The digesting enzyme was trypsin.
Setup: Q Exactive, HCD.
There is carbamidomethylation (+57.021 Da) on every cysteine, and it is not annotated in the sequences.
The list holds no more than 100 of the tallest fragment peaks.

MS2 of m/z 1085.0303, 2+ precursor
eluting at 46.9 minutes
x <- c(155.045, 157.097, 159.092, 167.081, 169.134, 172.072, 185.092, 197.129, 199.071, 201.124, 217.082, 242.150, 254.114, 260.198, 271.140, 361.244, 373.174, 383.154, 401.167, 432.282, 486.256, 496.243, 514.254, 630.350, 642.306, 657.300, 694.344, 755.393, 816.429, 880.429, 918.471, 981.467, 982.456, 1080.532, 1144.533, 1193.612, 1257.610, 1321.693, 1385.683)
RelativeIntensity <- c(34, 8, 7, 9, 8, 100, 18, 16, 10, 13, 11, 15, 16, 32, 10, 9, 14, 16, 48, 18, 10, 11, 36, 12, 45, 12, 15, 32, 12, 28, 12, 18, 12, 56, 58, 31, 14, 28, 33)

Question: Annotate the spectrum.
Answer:
260.198  y2
361.244  y3
432.282  y4
694.344  y6
880.429  y7
981.467  y8
1144.533  y9
1257.610  y10
1385.683  y11
172.072  b2
271.140  b3
630.350  y6-CH4SO
816.429  y7-CH4SO
1080.532  y9-CH4SO
155.045  b2-NH3
254.114  b3-NH3
157.097  PS-CO internal
167.081  PS-H2O internal
169.134  VP-CO internal
185.092  PS internal
197.129  VP internal
199.071  SE-H2O internal
217.082  SE internal
242.150  LQ internal
401.167  PSSE internal
514.254  PSSEL internal
642.306  PSSELQ internal
159.092  imm. W

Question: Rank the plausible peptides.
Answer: GNVPSSELQIYTWM(ox)DATLK, 99%

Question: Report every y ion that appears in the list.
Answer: y2, y3, y4, y6, y7, y8, y9, y10 and y11.

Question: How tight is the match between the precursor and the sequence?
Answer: Calculated m/z 1085.0303 implies an error of 0.0 ppm.

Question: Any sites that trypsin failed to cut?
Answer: Count: 0.

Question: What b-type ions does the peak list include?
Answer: b2 and b3.